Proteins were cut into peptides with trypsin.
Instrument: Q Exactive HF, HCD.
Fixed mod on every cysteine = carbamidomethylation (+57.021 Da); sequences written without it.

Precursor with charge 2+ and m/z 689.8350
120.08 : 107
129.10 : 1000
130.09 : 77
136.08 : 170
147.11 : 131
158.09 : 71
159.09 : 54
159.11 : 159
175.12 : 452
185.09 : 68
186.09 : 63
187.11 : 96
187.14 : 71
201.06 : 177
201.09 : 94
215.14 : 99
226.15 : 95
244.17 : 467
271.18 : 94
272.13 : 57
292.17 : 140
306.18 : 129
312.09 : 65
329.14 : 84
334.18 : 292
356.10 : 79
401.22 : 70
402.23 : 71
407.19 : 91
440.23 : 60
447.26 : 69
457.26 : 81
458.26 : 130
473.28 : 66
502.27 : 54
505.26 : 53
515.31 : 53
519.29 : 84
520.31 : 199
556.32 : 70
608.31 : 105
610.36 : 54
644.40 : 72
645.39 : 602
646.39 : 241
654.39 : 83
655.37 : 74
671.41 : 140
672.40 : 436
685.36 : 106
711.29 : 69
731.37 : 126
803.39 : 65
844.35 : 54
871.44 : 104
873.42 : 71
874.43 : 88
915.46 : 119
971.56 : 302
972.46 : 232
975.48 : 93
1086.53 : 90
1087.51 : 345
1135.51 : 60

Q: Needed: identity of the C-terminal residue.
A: K, that is, lysine.

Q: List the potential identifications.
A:
* YKDGPSPDQFPK 99%

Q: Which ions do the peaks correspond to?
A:
immonium F: 120.08
y1-H2O: 129.10
y1-NH3: 130.09
immonium Y: 136.08
y1: 147.11
y2-H2O: 226.15
y2: 244.17
b2: 292.17
b3: 407.19
y4-NH3: 502.27
y4: 519.29
y11^2+: 608.31
y6: 731.37
y8: 915.46
y10: 1087.51
b10: 1135.51

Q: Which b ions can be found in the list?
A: b2, b3 and b10.